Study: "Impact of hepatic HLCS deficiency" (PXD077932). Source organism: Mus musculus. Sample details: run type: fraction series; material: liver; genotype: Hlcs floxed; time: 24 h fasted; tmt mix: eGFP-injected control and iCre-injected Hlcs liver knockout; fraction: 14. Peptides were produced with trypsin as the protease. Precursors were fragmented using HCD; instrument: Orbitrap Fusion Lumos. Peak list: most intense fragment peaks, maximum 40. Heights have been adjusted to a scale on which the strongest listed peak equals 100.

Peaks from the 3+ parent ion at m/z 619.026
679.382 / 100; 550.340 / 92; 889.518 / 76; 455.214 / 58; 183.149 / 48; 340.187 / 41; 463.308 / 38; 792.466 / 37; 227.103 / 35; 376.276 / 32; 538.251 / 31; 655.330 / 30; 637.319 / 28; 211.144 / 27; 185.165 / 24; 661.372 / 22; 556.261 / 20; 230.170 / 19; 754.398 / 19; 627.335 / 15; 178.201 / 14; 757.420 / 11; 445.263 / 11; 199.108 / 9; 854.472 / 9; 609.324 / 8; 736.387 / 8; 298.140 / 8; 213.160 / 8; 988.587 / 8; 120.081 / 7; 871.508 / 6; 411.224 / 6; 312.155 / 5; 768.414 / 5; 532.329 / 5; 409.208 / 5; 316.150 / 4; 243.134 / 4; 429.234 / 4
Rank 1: LVPELDTVVPLESSK[+229.1629]
Match probability: 0.99
Competing matches: nothing close
Molecular formula: C81[13C]4H144N17[15N]O27; Monoisotopic mass: 1854.0553 Da; Matched intensity: 82%; Bond coverage: 9 of 14; Protein match: Propionyl-CoA carboxylase beta chain, mitochondrial (Pccb, Q99MN9); Protein's organism: Mus musculus; Measured neutral mass: 1854.056 Da; Residues whose order the peaks leave open: L1-V2, P3-T7
Assignments: [(679.382, "y4+"), (550.340, "y3+"), (889.518, "y6+"), (455.214, "internal-PELD"), (183.149, "internal-PL-CO"), (340.187, "internal-PEL"), (463.308, "y2+"), (792.466, "y5+"), (227.103, "internal-PE"), (376.276, "y1+"), (655.330, "internal-PELDTV"), (211.144, "internal-PL"), (185.165, "a2+"), (661.372, "y4-H2O+"), (556.261, "internal-PELDT"), (230.170, "cleaved tag"), (445.263, "y6++"), (199.108, "internal-PE-CO"), (298.140, "internal-DTV-H2O"), (213.160, "b2+"), (988.587, "y7+"), (768.414, "b7+"), (532.329, "y3-H2O+"), (316.150, "internal-DTV"), (243.134, "internal-EL"), (429.234, "internal-LDTV")]